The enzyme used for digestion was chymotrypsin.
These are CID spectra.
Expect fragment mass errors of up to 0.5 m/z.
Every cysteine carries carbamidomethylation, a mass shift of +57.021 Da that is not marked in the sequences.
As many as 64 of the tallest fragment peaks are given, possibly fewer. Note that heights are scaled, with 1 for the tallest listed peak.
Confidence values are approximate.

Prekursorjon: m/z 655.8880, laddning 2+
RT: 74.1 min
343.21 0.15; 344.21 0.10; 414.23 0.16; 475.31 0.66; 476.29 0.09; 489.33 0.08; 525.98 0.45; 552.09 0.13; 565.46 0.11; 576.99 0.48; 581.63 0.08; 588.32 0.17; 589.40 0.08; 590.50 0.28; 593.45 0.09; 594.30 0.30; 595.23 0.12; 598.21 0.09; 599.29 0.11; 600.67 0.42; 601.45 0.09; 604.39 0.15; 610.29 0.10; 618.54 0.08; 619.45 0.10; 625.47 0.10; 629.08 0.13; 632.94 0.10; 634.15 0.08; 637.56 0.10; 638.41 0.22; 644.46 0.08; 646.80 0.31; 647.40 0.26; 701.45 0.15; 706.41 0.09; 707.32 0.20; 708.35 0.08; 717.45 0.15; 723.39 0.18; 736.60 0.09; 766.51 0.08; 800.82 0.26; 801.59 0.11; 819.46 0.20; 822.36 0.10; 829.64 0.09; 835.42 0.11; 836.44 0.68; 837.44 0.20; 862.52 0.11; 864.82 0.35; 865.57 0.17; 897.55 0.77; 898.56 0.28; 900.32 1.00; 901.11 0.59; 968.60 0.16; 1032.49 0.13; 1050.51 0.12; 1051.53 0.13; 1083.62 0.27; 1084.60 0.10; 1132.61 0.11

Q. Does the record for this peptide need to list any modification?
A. No, nothing to report.

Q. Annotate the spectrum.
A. 897.55 y8, 836.44 b8, 475.31 y4, 646.80 parent-H2O(2+), 898.56 y8+i, 590.50 b11(2+) or y11-H2O(2+), 1083.62 y10, 837.44 b8+i, 819.46 b8-NH3, 723.39 b7, 588.32 y5, 414.23 b4, 968.60 y9, 343.21 b3, 701.45 y6, 1051.53 b10, 599.29 y11(2+), 610.29 b6, 1084.60 y10+i, 476.29 y4+i, 706.41 b7-NH3, 589.40 y5+i

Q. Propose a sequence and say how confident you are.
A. INDAPVLISQKL - 0.99

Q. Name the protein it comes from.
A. Complement component C9 (C9, P02748), residues 462 to 473.

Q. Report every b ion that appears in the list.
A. b3, b4, b6, b7, b8 and b10.